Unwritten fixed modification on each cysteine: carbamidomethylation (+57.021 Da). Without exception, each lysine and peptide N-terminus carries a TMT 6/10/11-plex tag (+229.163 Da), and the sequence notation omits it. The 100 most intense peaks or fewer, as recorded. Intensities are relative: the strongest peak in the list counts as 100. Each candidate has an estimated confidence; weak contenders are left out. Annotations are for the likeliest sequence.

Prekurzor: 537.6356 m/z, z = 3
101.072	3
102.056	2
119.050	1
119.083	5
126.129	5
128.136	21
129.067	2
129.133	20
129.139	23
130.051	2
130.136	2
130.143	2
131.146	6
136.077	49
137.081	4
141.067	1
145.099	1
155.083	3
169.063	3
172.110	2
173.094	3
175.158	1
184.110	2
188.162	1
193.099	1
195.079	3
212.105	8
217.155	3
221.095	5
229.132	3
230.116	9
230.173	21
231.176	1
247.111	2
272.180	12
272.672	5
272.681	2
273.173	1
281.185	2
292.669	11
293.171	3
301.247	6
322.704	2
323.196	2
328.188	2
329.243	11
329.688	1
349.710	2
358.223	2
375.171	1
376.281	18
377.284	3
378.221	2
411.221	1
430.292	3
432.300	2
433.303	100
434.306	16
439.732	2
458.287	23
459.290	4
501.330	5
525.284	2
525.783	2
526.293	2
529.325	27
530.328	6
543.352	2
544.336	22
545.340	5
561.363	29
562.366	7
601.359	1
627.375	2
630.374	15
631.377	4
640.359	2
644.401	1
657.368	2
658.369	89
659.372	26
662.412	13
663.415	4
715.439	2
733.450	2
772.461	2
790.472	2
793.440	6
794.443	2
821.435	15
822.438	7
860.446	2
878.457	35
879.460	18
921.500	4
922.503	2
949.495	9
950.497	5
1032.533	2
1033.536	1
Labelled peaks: Q immonium at 101.072 | E immonium at 102.056 | tag reporter at 126.129 | tag reporter at 128.136 | int GA at 129.067 | tag reporter at 129.133 | tag reporter at 129.139 | tag reporter at 130.136 | tag reporter at 130.143 | tag reporter at 131.146 | Y immonium at 136.077 | Y immonium iso1 at 137.081 | int AT-CO at 145.099 | int AT-H2O at 155.083 | int AT at 173.094 | int YG-CO at 193.099 | int TQ-H2O at 212.105 | y2++ at 217.155 | int YG at 221.095 | int TQ at 230.116 | intact tag at 230.173 | intact tag iso1 at 231.176 | y3-NH3++ at 272.672 | y3-NH3++ iso1 at 273.173 | y3++ at 281.185 | a1 at 301.247 | y4-H2O++ at 322.704 | y4-NH3++ at 323.196 | b1 at 329.243 | y5-H2O++ at 358.223 | y1 at 376.281 | y1 iso1 at 377.284 | a2 at 430.292 | y2 at 433.303 | y2 iso1 at 434.306 | b2 at 458.287 | b2 iso1 at 459.290 | a3 at 501.330 | b3 at 529.325 | b3 iso1 at 530.328 | y3-H2O at 543.352 | y3-NH3 at 544.336 | y3-NH3 iso1 at 545.340 | y3 at 561.363 | y3 iso1 at 562.366 | a4 at 630.374 | a4 iso1 at 631.377 | b4-H2O at 640.359 | y4-H2O at 644.401 | b4 at 658.369 | b4 iso1 at 659.372 | y4 at 662.412 | y4 iso1 at 663.415 | y5-H2O at 715.439 | y5 at 733.450 | y6-H2O at 772.461 | y6 at 790.472 | a5 at 793.440 | a5 iso1 at 794.443 | b5 at 821.435 | b5 iso1 at 822.438 | b6-H2O at 860.446 | b6 at 878.457 | b6 iso1 at 879.460 | a7 at 921.500 | a7 iso1 at 922.503 | b7 at 949.495 | b7 iso1 at 950.497 | b8-H2O at 1032.533 | b8-H2O iso1 at 1033.536
Call: VEAEYGATQGK
Conf.: 0.99
Other contenders: n/a
Mass error: +8.2 ppm | Cleavages seen: 10 of 10 | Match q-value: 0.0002 | Protein's organism: Desulfitobacterium hafniense | Neutral mass: 1609.885 Da | Order taken from the database: none

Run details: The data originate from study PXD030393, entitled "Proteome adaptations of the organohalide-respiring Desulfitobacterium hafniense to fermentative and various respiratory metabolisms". The sample material stems from Desulfitobacterium hafniense DCB-2. For digestion, trypsin was used. Instrument used: Orbitrap Fusion Lumos. Fragmentation used: HCD.